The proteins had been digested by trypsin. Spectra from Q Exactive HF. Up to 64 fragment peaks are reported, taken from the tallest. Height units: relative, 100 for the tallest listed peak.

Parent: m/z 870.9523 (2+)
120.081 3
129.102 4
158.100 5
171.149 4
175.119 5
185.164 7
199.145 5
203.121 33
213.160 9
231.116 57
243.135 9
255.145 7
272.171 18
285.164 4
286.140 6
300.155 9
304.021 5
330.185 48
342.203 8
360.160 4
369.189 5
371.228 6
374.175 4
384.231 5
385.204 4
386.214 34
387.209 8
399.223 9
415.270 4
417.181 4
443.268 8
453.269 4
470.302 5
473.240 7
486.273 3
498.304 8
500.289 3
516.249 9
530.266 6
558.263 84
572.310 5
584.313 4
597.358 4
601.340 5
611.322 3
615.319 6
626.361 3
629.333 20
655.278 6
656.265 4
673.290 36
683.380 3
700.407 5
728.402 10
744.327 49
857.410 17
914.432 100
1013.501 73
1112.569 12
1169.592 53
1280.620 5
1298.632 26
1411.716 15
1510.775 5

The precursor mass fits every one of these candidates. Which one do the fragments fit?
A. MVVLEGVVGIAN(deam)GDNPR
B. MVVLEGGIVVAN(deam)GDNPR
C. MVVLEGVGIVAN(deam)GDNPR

A
Number of matched b and y ions: 20 for A, 16 for B and 18 for C.

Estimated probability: 0.99
Assignments: int VV-CO = 171.15; y1 = 175.12; int VL-CO = 185.16; int VV = 199.15; a2 = 203.12; int VL = 213.16; b2 = 231.12; int LE = 243.14; y2-NH3 = 255.15; y2 = 272.17; int EGV = 286.14; int LEG = 300.16; b3 = 330.19; int VLE = 342.20; y3-NH3 = 369.19; y3 = 386.21; int VLEG = 399.22; a4 = 415.27; b4 = 443.27; y5 = 558.26; b5 = 572.31; a6 = 601.34; b6-H2O = 611.32; b6 = 629.33; y6-H2O = 655.28; y6-NH3 = 656.27; y6 = 673.29; a7 = 700.41; b7 = 728.40; y7 = 744.33; y8 = 857.41; y9 = 914.43; y10 = 1013.50; y11 = 1112.57; y12 = 1169.59; y13-H2O = 1280.62; y13 = 1298.63; y14 = 1411.72; y15 = 1510.78